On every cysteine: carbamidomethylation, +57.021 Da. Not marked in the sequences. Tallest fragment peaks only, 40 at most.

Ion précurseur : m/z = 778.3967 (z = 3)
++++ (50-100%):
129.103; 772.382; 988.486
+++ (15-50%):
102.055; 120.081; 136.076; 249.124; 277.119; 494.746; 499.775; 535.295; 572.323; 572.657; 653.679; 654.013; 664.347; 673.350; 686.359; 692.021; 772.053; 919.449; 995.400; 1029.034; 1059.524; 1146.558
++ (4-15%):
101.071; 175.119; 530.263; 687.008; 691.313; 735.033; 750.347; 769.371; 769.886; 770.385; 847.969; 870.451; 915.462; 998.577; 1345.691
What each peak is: imm. E = 102.055 | imm. F = 120.081 | imm. Y = 136.076 | y1 = 175.119 | a2 = 249.124 | b2 = 277.119 | y8(2+) = 494.746 | y9(2+) = 530.263 | b12-18(2+) = 664.347 | b12(2+) = 673.350 | y18(3+) = 686.359 | y5 = 691.313 | y8 = 988.486 | y18(2+) = 1029.034 | y9 = 1059.524 | b10 = 1146.558 | b12 = 1345.691
Proposed peptides:
* FEPPRYEAGVKAPSIYHSER - strong
Calculated mass: 2332.1600 Da | Intensity explained: 47% | Bonds covered: 6 of 19 | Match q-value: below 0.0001 | Neutral mass: 2332.168 Da | Residues the ladder does not order: F1-E2, P3-V10, P13-I15, Y16-E19

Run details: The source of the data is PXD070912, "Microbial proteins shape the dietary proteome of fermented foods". Recorded for this sample: material: tempeh; extract: SDS lysate, S-Trap tryptic peptides. Enzymatic digestion was performed using trypsin. How were the spectra acquired? On Orbitrap Exploris 480, using HCD.